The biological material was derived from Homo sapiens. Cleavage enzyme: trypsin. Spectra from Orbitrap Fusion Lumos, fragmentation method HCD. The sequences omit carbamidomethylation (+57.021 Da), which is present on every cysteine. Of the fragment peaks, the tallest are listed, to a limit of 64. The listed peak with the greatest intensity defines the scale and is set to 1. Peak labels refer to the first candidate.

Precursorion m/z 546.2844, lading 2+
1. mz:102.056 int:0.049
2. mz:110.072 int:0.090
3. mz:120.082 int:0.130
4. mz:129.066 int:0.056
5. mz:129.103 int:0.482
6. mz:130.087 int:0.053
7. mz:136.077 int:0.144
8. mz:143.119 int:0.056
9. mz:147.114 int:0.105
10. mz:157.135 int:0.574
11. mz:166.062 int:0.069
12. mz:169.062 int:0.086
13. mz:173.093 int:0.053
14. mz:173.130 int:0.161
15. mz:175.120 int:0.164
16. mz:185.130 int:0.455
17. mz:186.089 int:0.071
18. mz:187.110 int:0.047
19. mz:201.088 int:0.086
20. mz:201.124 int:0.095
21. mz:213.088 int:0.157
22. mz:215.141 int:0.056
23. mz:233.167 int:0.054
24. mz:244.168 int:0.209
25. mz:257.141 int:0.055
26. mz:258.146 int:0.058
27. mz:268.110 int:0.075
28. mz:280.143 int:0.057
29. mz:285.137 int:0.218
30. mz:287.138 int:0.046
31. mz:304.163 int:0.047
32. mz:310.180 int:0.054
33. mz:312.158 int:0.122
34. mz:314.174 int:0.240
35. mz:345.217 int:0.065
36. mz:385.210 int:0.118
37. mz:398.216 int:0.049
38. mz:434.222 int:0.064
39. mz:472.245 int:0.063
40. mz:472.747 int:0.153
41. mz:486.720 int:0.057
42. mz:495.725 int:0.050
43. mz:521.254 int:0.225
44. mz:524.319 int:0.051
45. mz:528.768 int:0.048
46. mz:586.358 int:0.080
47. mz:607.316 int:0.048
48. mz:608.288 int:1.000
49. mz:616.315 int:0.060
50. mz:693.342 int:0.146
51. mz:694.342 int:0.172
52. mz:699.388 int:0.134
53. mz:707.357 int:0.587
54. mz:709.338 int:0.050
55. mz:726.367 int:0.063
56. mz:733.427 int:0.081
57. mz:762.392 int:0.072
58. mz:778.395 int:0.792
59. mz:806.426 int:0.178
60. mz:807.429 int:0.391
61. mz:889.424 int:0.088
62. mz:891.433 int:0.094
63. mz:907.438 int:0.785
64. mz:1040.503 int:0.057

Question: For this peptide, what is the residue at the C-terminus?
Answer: R, arginine.

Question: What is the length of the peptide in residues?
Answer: 10 residues long.

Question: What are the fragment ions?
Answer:
175.120	y1
434.222	y3
521.254	y4
608.288	y5
707.357	y6
778.395	y7
907.438	y8
185.130	b2
314.174	b3
385.210	b4
889.424	y8-H2O
157.135	a2
173.093	int(EA-CO)
187.110	int(VS)
201.088	int(EA)
258.146	int(AVS)
102.056	imm(E)

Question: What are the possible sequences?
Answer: ALEAVSSCVR
Reliability: 0.99
Not ruled out: n/a